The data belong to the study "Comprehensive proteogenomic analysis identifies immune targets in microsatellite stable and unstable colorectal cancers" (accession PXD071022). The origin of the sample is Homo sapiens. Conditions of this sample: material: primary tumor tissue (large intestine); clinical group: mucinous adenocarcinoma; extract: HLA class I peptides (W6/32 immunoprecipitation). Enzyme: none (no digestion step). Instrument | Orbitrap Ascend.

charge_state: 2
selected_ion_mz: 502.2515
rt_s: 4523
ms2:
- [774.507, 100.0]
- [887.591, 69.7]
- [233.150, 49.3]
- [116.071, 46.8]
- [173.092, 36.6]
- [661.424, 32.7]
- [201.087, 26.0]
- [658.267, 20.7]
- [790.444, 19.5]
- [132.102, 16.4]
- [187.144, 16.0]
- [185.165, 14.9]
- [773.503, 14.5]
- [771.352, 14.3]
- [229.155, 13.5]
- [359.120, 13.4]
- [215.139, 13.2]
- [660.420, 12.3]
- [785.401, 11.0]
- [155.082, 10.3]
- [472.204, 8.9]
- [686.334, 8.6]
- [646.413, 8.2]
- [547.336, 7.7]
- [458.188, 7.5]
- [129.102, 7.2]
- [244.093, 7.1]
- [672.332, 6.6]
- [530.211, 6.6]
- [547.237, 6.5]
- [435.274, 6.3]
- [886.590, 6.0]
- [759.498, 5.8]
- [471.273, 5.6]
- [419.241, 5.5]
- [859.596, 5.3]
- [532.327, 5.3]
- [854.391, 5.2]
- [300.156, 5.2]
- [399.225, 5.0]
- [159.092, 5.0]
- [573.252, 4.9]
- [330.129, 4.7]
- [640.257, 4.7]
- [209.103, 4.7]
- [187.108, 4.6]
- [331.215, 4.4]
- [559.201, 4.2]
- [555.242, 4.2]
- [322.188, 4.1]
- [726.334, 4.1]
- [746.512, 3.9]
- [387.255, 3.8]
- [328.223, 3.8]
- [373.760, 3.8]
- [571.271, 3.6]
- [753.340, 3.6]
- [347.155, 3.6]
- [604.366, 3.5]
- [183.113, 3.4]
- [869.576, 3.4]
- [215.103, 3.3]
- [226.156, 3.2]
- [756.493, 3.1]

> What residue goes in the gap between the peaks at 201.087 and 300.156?
The separation is 99.069, consistent with valine (V) at residue mass 99.068.

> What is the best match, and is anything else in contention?
- AEVDDQLTI (prob. 99%)

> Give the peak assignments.
233.150 = y2; 173.092 = a2; 201.087 = b2; 658.267 = b6; 132.102 = y1; 771.352 = b7; 359.120 = int DDQ; 215.139 = y2-H2O; 785.401 = y7-H2O; 472.204 = int DDQL; 686.334 = y6-H2O; 458.188 = int VDDQ; 530.211 = b5; 854.391 = b8-H2O; 300.156 = b3; 330.129 = int VDD; 640.257 = b6-H2O; 328.223 = y3-H2O; 753.340 = b7-H2O
Probable second peptide in the scan: KPHAIIILP, charge 2, m/z 501.33; its peaks: 116.071 = y1; 226.156 = b2; 229.155 = y2; 547.336 = b5; 660.420 = b6; 773.503 = b7; 886.590 = b8